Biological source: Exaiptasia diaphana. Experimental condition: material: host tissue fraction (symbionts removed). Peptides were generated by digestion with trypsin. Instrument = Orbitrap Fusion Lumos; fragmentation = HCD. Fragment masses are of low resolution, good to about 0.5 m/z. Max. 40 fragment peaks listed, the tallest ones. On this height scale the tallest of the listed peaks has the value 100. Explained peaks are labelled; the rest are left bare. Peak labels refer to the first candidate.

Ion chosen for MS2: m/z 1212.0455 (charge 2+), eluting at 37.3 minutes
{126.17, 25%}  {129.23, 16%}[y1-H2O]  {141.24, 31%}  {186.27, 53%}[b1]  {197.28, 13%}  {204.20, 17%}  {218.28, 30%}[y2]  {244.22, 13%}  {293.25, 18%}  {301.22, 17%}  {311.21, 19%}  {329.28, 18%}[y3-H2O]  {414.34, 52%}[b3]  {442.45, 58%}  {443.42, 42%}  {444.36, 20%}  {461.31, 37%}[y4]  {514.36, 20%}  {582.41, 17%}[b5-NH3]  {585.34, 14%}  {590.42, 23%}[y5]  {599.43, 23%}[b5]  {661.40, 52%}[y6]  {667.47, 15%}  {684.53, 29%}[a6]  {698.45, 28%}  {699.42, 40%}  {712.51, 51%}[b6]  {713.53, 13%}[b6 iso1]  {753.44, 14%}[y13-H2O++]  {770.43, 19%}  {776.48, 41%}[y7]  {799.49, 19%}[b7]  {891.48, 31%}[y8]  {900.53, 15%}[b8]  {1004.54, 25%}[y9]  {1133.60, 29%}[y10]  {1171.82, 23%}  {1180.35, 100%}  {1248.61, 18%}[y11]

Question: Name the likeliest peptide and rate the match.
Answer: [Carbamidomethyl]-KLDGQISTM[Oxidation]QDELDDAENEAK (confidence 85%)

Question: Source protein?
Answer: Myosin heavy chain (A0A913XA98), residues 1715 to 1735; the same sequence is also encoded elsewhere (other genes: 1).

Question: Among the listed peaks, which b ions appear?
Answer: b1, b3, b5, b6, b7 and b8.